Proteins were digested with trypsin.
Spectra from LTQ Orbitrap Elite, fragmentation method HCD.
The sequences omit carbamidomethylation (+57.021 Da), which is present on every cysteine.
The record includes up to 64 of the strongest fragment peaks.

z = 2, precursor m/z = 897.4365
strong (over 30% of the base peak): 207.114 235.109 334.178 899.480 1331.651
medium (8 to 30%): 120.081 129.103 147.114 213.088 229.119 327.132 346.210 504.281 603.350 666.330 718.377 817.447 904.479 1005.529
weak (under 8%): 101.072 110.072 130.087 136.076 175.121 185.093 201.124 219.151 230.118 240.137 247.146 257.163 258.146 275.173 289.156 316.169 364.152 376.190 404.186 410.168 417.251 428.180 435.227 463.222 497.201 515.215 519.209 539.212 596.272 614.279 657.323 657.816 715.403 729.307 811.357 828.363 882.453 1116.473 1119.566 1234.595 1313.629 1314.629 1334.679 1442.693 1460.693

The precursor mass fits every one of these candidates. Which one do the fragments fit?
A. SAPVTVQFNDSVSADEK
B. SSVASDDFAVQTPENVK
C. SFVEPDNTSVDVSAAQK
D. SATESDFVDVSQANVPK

Answer: C, SFVEPDNTSVDVSAAQK.

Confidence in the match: high
Peaks accounted for:
m/z 147.114: y1
m/z 275.173: y2
m/z 346.210: y3
m/z 417.251: y4
m/z 504.281: y5
m/z 603.350: y6
m/z 718.377: y7
m/z 817.447: y8
m/z 904.479: y9
m/z 1005.529: y10
m/z 1119.566: y11
m/z 1234.595: y12
m/z 1331.651: y13
m/z 666.330: y13(2+)
m/z 1460.693: y14
m/z 235.109: b2
m/z 334.178: b3
m/z 463.222: b4
m/z 129.103: y1-18
m/z 130.087: y1-17
m/z 257.163: y2-18
m/z 258.146: y2-17
m/z 1313.629: y13-18
m/z 1314.629: y13-17
m/z 657.323: y13-18(2+)
m/z 657.816: y13-17(2+)
m/z 1442.693: y14-18
m/z 316.169: b3-18
m/z 207.114: a2
m/z 435.227: a4
m/z 185.093: int. PD-28
m/z 201.124: int. VE-28
m/z 213.088: int. PD
m/z 219.151: int. FV-28
m/z 229.119: int. VE
m/z 247.146: int. FV
m/z 327.132: int. PDN
m/z 376.190: int. FVE
m/z 428.180: int. PDNT
m/z 515.215: int. PDNTS
m/z 614.279: int. PDNTSV
m/z 101.072: Q immonium
m/z 120.081: F immonium